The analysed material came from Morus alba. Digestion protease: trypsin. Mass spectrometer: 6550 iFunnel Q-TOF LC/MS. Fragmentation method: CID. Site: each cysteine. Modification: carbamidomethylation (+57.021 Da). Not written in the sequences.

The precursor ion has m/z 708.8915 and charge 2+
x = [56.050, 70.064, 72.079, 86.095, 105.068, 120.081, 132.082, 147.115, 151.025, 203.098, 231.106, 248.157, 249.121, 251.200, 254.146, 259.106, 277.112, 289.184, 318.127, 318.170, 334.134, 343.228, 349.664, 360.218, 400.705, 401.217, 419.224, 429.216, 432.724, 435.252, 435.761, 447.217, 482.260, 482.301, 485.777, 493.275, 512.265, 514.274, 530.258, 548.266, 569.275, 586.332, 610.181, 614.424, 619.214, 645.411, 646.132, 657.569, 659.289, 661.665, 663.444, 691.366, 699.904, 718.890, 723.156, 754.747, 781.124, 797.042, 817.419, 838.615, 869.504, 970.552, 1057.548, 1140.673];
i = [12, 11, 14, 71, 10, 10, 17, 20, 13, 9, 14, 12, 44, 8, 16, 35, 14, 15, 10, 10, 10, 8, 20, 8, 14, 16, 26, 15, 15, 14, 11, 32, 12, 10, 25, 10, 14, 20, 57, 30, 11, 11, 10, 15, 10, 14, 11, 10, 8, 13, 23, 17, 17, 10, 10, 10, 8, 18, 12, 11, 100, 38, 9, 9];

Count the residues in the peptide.
The peptide is 14 residues long.

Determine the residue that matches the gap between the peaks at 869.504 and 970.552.
Difference 101.048, in line with threonine (T) (residue mass 101.048).

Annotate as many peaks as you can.
70.064,P immonium
72.079,V immonium
86.095,L/I immonium
120.081,F immonium
147.115,y1
249.121,a2
259.106,b2-H2O
277.112,b2
289.184,y3
334.134,b3
360.218,y4
419.224,a4
429.216,b4-H2O
435.252,y9^2
447.217,b4
485.777,y10^2
530.258,b5-H2O
548.266,b5
869.504,y9
970.552,y10
1057.548,b10
1140.673,y12

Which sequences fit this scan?
EFGITPEAVIAAAK, 99%

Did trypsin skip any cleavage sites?
Missed sites: 0.

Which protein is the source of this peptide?
transketolase (L484_025582, W9RGS5, Morus notabilis), residues 730 to 743.

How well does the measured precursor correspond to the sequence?
Computed m/z 708.8903, giving +1.7 ppm error.

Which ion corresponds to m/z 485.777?
m/z 485.777 is labelled y10^2, which refers to the last 10 residues (TPEAVIAAAK), charge 2+.